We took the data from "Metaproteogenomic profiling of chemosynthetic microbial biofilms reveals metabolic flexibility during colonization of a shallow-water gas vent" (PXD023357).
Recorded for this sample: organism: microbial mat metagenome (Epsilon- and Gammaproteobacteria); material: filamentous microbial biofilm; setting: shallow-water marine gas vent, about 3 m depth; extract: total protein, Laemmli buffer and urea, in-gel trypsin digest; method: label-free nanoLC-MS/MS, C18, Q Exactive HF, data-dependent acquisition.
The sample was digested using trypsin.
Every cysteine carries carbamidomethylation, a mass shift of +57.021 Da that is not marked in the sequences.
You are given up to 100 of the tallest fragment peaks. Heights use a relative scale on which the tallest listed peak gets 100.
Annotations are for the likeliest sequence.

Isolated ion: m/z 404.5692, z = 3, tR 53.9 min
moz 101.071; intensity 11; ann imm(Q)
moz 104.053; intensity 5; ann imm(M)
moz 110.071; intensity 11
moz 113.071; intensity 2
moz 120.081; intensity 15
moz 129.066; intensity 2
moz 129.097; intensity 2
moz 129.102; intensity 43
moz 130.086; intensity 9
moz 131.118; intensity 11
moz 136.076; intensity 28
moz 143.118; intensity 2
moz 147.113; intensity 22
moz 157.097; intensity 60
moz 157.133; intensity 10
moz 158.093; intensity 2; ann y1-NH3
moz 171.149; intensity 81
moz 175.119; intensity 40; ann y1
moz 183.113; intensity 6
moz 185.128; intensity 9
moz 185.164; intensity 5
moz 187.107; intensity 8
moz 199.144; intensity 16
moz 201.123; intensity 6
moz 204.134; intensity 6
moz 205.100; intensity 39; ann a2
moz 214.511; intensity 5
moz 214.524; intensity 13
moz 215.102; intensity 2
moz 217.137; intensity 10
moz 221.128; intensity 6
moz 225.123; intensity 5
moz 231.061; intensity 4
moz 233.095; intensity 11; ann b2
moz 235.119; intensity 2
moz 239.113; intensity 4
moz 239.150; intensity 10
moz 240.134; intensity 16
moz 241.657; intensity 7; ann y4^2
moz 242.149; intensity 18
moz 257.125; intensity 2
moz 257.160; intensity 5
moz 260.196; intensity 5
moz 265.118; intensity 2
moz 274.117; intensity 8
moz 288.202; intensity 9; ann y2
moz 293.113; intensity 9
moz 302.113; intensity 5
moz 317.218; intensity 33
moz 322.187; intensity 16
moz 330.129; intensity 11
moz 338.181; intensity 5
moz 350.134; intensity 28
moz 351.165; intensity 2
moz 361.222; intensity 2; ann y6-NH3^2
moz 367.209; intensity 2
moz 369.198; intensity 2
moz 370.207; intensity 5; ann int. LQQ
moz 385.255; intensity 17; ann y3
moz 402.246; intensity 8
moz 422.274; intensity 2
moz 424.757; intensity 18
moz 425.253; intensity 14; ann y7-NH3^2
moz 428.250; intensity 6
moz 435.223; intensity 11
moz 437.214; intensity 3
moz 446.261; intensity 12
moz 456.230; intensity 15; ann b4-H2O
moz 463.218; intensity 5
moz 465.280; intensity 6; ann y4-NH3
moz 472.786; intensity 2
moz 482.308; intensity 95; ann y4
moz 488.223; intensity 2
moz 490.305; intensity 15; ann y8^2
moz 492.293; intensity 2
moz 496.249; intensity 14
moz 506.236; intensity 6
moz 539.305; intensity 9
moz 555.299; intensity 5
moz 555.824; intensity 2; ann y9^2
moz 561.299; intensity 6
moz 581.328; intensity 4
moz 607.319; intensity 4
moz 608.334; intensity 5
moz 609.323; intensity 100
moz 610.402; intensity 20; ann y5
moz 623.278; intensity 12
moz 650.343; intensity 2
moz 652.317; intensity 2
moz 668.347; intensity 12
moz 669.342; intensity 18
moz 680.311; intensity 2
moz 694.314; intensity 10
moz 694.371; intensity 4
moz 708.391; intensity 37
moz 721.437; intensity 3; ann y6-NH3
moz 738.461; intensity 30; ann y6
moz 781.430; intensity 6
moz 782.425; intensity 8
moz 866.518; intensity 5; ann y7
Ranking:
  TMLQQKPPIR - 99%
Chemical formula: C53H94N16O14S
Calculated mass: 1210.6856 Da
Precursor mass error: +0.1 ppm
Intensity explained: 28%
Backbone bonds with an ion: 9 of 9
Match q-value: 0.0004
Observed mass: 1210.686 Da
Residues whose order the peaks leave open: none